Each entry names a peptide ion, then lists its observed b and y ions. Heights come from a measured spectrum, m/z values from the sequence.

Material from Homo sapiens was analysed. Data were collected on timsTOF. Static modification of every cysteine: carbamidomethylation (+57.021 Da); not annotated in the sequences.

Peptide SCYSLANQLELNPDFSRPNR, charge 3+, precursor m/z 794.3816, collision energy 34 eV
248.07 | 496 [b2]
315.18 | 664 [y5++]
388.71 | 541 [y6++]
411.13 | 516 [b3]
494.75 | 432 [y8++]
498.17 | 284 [b4]
542.32 | 516 [y4]
551.77 | 606 [y9++]
608.32 | 619 [y10++]
611.25 | 419 [b5]
672.84 | 619 [y11++]
682.29 | 400 [b6]
729.38 | 670 [y12++]
793.41 | 516 [y13++]
796.33 | 999 [b7]
850.43 | 928 [y14++]
885.95 | 251 [y15++]
942.49 | 780 [y16++]
986.01 | 348 [y17++]
1067.54 | 335 [y18++]
1166.51 | 580 [b10]

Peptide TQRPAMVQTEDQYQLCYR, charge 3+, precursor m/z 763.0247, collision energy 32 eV
338.18 | 684 [y2]
386.21 | 243 [b3]
392.71 | 613 [b7++]
451.71 | 380 [y6++]
456.74 | 791 [b8++]
498.21 | 659 [y3]
507.26 | 496 [b9++]
515.74 | 292 [y7++]
554.30 | 292 [b5]
571.78 | 285 [b10++]
573.26 | 224 [y8++]
611.30 | 470 [y4]
629.30 | 999 [b11++]
637.78 | 328 [y9++]
685.35 | 454 [b6]
688.30 | 357 [y10++]
693.33 | 454 [b12++]
739.36 | 383 [y5]
752.33 | 571 [y11++]
774.86 | 328 [b13++]
784.41 | 869 [b7]
838.89 | 211 [b14++]
895.43 | 318 [b15++]
902.42 | 516 [y6]
912.47 | 256 [b8]
951.43 | 175 [y15++]
975.45 | 302 [b16++]
1013.52 | 428 [b9]
1029.48 | 195 [y16++]
1030.48 | 308 [y7]
1142.56 | 182 [b10]
1145.50 | 302 [y8]
1257.59 | 169 [b11]
1274.55 | 402 [y9]
1375.59 | 143 [y10]
1385.65 | 133 [b12]
1503.65 | 149 [y11]

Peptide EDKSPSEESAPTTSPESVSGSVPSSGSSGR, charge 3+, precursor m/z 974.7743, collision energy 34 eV
367.68 | 451 [y8++]
373.17 | 414 [b3]
387.17 | 59 [b7++]
417.21 | 352 [y9++]
460.20 | 180 [b4]
463.23 | 268 [y5]
550.26 | 168 [y6]
637.29 | 305 [y7]
644.29 | 212 [b6]
680.30 | 426 [b13++]
723.82 | 268 [b14++]
734.34 | 999 [y8]
738.85 | 333 [y16++]
773.33 | 318 [b7]
782.37 | 339 [y17++]
832.89 | 149 [y18++]
833.41 | 230 [y9]
836.86 | 118 [b16++]
880.38 | 638 [b17++]
902.37 | 131 [b8]
920.44 | 121 [y10]
929.91 | 286 [b18++]
931.94 | 174 [y20++]
967.46 | 209 [y21++]
973.43 | 460 [b19++]
977.46 | 180 [y11]
989.41 | 320 [b9]
1001.94 | 240 [b20++]
1010.97 | 243 [y22++]
1045.46 | 258 [b21++]
1060.44 | 243 [b10]
1064.50 | 314 [y12]
1075.50 | 152 [y23++]
1094.99 | 318 [b22++]
1163.57 | 96 [y13]
1183.53 | 125 [y25++]
1187.03 | 187 [b24++]
1232.06 | 209 [y26++]
1250.60 | 168 [y14]
1258.54 | 156 [b12]
1346.09 | 215 [b28++]
1359.59 | 193 [b13]
1446.62 | 106 [b14]
1563.72 | 103 [y17]

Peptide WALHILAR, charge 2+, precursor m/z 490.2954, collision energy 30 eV
246.16 | 160 [y2]
258.12 | 281 [b2]
359.24 | 313 [y3]
371.21 | 214 [b3]
472.32 | 741 [y4]
508.27 | 80 [b4]
609.38 | 999 [y5]
621.35 | 191 [b5]
722.47 | 516 [y6]
734.43 | 136 [b6]
793.50 | 449 [y7]
805.47 | 139 [b7]

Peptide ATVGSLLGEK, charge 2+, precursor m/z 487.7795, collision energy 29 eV
276.16 | 218 [y2]
329.18 | 210 [b4]
333.18 | 325 [y3]
446.26 | 322 [y4]
559.34 | 199 [y5]
646.38 | 333 [y6]
703.40 | 999 [y7]
802.47 | 432 [y8]
903.51 | 228 [y9]

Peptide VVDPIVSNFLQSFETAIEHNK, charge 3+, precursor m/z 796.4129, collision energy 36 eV
314.17 | 661 [b3]
398.21 | 710 [y3]
406.72 | 765 [y7++]
524.31 | 861 [b5]
527.26 | 834 [y4]
588.29 | 496 [y10++]
623.38 | 310 [b6]
640.34 | 558 [y5]
652.32 | 544 [y11++]
708.86 | 386 [y12++]
711.38 | 455 [y6]
812.43 | 510 [y7]
824.45 | 420 [b8]
839.42 | 792 [y14++]
882.93 | 289 [y15++]
932.47 | 999 [y16++]
941.47 | 462 [y8]
989.01 | 269 [y17++]
1037.53 | 758 [y18++]
1084.60 | 255 [b10]
1088.54 | 469 [y9]
1095.05 | 785 [y19++]
1144.58 | 489 [y20++]
1175.57 | 544 [y10]
1303.63 | 255 [y11]
1563.78 | 372 [y13]

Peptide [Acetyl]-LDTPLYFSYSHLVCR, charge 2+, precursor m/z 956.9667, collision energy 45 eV
271.13 | 833 [b2]
335.15 | 795 [y2]
372.18 | 538 [b3]
434.22 | 325 [y3]
469.23 | 999 [b4]
547.30 | 356 [y4]
582.31 | 530 [b5]
684.36 | 424 [y5]
745.38 | 825 [b6]
771.39 | 681 [y6]
892.45 | 257 [b7]
934.46 | 318 [y7]
1021.49 | 204 [y8]
1142.54 | 379 [b9]
1168.56 | 757 [y9]
1331.62 | 583 [y10]
1444.70 | 250 [y11]
1479.72 | 348 [b12]
1642.80 | 333 [y13]

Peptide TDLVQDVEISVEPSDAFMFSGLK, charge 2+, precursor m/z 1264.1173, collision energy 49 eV
330.17 | 640 [b3]
404.25 | 239 [y4]
557.29 | 190 [b5]
672.32 | 174 [b6]
771.39 | 624 [b7]
900.43 | 396 [b8]
1013.51 | 635 [b9]
1100.55 | 456 [b10]
1102.52 | 364 [y10]
1199.58 | 999 [y11]
1199.62 | 695 [b11]
1328.62 | 293 [y12]
1328.66 | 206 [b12]
1514.72 | 152 [y14]
1627.80 | 413 [y15]

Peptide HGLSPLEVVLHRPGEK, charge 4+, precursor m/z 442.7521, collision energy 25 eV
308.17 | 235 [b3]
395.20 | 523 [b4]
430.23 | 401 [y4]
582.33 | 999 [y10++]
605.34 | 593 [b6]
723.39 | 240 [y6]
734.38 | 256 [b7]
836.47 | 224 [y7]
935.54 | 192 [y8]

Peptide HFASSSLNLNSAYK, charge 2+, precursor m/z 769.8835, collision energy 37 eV
285.13 | 884 [b2]
310.18 | 999 [y2]
356.17 | 603 [b3]
381.21 | 999 [y3]
443.20 | 884 [b4]
468.25 | 375 [y4]
530.24 | 833 [b5]
695.37 | 364 [y6]
730.35 | 645 [b7]
844.39 | 385 [b8]
922.50 | 260 [y8]
1071.52 | 427 [b10]
1096.56 | 343 [y10]
1183.60 | 510 [y11]
1229.59 | 624 [b12]
1254.63 | 416 [y12]
1401.70 | 770 [y13]

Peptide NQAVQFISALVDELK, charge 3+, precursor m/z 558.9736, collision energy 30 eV
243.11 | 505 [b2]
260.20 | 482 [y2]
314.15 | 545 [b3]
413.21 | 482 [b4]
504.27 | 250 [y4]
541.27 | 999 [b5]
603.33 | 340 [y5]
688.34 | 284 [b6]
716.42 | 210 [y6]
787.46 | 272 [y7]
801.43 | 624 [b7]
874.49 | 431 [y8]
987.57 | 318 [y9]
1262.70 | 193 [y11]

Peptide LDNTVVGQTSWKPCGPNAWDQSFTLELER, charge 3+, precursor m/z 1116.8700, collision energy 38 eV
642.35 | 459 [b6]
760.42 | 442 [y6]
907.49 | 508 [y7]
1010.47 | 598 [y17++]
1074.51 | 868 [y18++]
1122.58 | 745 [y9]
1167.55 | 999 [y19++]
1201.58 | 246 [b11]
1221.56 | 614 [b22++]
1261.59 | 401 [y21++]
1329.68 | 590 [b12]
1354.13 | 540 [y23++]

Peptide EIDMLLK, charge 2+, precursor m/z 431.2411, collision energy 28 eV
243.13 | 277 [b2]
260.20 | 155 [y2]
358.16 | 124 [b3]
373.28 | 516 [y3]
489.20 | 162 [b4]
504.32 | 210 [y4]
619.35 | 999 [y5]
732.43 | 390 [y6]

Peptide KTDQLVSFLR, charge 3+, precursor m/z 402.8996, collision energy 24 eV
288.20 | 219 [y2]
343.20 | 999 [b6++]
345.18 | 461 [b3]
435.27 | 272 [y3]
473.24 | 544 [b4]
522.30 | 491 [y4]
586.32 | 367 [b5]
621.37 | 266 [y5]
734.46 | 443 [y6]